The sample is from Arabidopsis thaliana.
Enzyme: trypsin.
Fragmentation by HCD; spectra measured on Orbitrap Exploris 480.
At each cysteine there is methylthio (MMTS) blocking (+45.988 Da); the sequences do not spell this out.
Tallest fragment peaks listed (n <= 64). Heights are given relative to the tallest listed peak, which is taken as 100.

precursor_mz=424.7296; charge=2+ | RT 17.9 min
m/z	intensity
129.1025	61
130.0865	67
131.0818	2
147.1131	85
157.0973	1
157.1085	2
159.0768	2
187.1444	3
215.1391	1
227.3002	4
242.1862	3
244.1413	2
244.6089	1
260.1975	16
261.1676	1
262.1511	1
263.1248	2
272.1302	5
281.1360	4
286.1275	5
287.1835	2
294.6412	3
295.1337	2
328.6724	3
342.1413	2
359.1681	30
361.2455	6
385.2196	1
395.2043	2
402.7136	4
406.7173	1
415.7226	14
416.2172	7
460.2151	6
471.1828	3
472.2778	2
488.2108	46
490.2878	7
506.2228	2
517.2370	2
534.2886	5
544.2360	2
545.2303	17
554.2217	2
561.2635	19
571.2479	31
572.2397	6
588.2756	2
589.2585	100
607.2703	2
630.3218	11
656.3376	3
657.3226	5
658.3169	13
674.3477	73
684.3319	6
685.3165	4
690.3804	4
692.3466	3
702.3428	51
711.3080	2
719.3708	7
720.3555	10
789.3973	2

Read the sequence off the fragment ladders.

At charge 2+, a precursor m/z of 424.7296 gives a neutral mass of 847.445 Da.

y series read C-terminus first; origin at water plus a proton (19.018):
y1 147.1131: +128.0953 = K
y2 260.1975: +113.0844 = L/I
y3 361.2455: +101.0480 = T
y4 490.2878: +129.0423 = E
y6 692.3466: +202.0588 = a gap, perhaps A + M, or D + S
The gap from the last y ion to the whole peptide (MH+) is 156.11, which corresponds to R

The b ladder begins at 1.007 (a proton) and is read from the N-terminus:
b2 244.1413: +243.1340 = a gap, perhaps D + K, or R + S
b3 359.1681: +115.0268 = D
b4 488.2108: +129.0427 = E
b5 589.2585: +101.0477 = T
b6 702.3428: +113.0843 = L/I
Remainder from the last b ion to MH+ minus water: 128.10 = K

Between the cleavages of b 244.1413 and y 692.3466, by the precursor mass: 87.03 = S

The spectrum is assigned to RSDETLK, calculated mass 847.440 Da. Note that the steps do not separate L from I.

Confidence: probable
Explained peaks:
mz,ion
129.1025,y1-18
130.0865,y1-17
147.1131,y1
187.1444,int. TL-28
215.1391,int. TL
242.1862,y2-18
244.1413,b2
244.6089,b4^2
260.1975,y2
286.1275,b5-18^2
295.1337,b5^2
342.1413,b3-17
359.1681,b3
361.2455,y3
415.7226,prec-18^2
416.2172,prec-17^2
460.2151,a4
471.1828,b4-17
472.2778,y4-18
488.2108,b4
490.2878,y4
561.2635,a5
571.2479,b5-18
589.2585,b5
674.3477,a6
684.3319,b6-18
685.3165,b6-17
692.3466,y6
702.3428,b6